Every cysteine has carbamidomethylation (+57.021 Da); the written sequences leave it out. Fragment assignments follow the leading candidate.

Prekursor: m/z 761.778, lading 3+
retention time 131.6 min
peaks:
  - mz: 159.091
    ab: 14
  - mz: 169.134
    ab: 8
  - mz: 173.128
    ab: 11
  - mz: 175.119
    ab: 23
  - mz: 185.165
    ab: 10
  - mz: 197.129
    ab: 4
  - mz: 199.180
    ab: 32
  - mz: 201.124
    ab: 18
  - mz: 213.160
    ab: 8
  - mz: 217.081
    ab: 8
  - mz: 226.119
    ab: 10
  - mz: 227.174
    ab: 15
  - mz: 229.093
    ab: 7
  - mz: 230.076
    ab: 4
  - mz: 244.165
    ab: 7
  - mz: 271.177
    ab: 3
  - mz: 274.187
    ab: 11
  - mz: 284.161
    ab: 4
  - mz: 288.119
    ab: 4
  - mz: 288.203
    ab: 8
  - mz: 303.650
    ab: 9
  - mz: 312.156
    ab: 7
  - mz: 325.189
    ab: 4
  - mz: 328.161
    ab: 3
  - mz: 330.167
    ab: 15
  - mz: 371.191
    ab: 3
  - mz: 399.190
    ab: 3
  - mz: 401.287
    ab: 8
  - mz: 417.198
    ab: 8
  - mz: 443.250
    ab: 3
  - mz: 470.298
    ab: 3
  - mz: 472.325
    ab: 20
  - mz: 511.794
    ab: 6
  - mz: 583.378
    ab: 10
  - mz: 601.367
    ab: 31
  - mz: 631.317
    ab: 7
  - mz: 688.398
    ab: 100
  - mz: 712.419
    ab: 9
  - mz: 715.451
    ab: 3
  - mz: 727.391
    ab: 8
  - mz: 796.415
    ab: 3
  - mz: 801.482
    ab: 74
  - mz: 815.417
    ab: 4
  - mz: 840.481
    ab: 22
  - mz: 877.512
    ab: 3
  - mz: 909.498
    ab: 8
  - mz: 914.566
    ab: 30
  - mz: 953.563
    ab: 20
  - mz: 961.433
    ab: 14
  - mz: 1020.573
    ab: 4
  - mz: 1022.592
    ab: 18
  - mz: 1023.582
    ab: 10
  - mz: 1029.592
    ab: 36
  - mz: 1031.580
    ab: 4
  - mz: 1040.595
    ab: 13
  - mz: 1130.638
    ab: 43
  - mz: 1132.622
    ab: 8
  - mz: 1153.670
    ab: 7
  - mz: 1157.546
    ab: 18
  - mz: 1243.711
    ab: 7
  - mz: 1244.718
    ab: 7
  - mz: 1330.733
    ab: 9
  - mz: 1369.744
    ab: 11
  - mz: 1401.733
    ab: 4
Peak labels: 175.119 is y1 +R; 288.203 is y2 +I; 401.287 is y3 +I; 472.325 is y4 +A; 601.367 is y5 +E; 688.398 is y6 +S; 801.482 is y7 +I; 914.566 is y8 +L; 1029.592 is y9 +D; 1130.638 is y10 +T; 1243.711 is y11 +I; 227.174 is b2 +LI; 470.298 is b4 +DK; 583.378 is b5 +I; 712.419 is b6 +E; 840.481 is b7 +Q; 953.563 is b8 +I; 1040.595 is b9 +S; 1153.670 is b10 +I; 1369.744 is b12 +TD; 271.177 is y2-17; 1020.573 is y18-17^2+; 1022.592 is b9-18; 1023.582 is b9-17; 511.794 is b9-18^2+; 199.180 is a2; 173.128 is internal-IS-28; 201.124 is internal-IS; 217.081 is internal-TD; 288.119 is internal-SEA; 312.156 is internal-ITD-18; 330.167 is internal-ITD; 371.191 is internal-IEQ; 417.198 is internal-SITD; 443.250 is internal-ITDL; 1244.718 is y11 13C
Best match: LIDKIEQISITDLISEAIIR (99%)
Elemental formula: C102H179N25O33 | Calculated mass: 2282.3097 Da | Cleavages seen: 17 of 19 | Protein: Ribose-phosphate pyrophosphokinase 1 (prs1, Q8DWM2) | Protein positions: 286-305 | Stretches of unproven order: D3-K4

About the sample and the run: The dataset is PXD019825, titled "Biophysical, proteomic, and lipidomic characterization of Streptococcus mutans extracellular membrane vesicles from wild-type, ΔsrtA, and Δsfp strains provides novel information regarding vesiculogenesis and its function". Taxon: Streptococcus mutans serotype C. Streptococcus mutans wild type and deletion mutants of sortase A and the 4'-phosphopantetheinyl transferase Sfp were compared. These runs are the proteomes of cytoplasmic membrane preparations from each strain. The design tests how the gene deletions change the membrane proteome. Sample conditions: material: cytoplasmic membrane; medium: Terleckyj defined medium; genotype: srtA deletion. Protease used: trypsin. Instrument: Q Exactive HF.